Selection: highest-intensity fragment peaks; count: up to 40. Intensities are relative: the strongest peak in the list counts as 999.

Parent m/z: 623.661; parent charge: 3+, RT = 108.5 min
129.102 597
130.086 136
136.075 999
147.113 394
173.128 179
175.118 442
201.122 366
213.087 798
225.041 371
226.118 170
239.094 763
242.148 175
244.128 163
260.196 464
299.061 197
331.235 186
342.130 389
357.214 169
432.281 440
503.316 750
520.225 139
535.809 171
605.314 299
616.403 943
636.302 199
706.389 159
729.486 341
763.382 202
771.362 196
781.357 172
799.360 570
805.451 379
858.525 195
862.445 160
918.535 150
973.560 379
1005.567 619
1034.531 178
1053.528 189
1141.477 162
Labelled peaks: 129.102 is y1-H2O | 130.086 is y1-NH3 | 136.075 is imm(Y) | 147.113 is y1 | 213.087 is internal PD | 244.128 is internal KD | 260.196 is y2 | 331.235 is y3 | 342.130 is internal PDE | 357.214 is internal LATA | 432.281 is y4 | 503.316 is y5 | 535.809 is y10^2 | 616.403 is y6 | 636.302 is b6 | 729.486 is y7 | 771.362 is a7 | 781.357 is b7-H2O | 799.360 is b7 | 858.525 is y8 | 973.560 is y9
Best candidate: GSFKDTYPDELLATALK (very strong)
Formula: C85H133N19O28
Calculated mass: 1867.9567 Da
Backbone bonds with an ion: 11 of 16
Observed mass: 1867.961 Da
Order not shown by the fragments: G1-T6

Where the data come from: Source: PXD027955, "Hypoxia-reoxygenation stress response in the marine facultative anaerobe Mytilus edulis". organism=Mytilus edulis. Sample conditions: material: digestive gland mitochondria; extract: phosphoprotein enrichment; treatment: normoxic control. enzyme=trypsin. These spectra were measured on Q Exactive.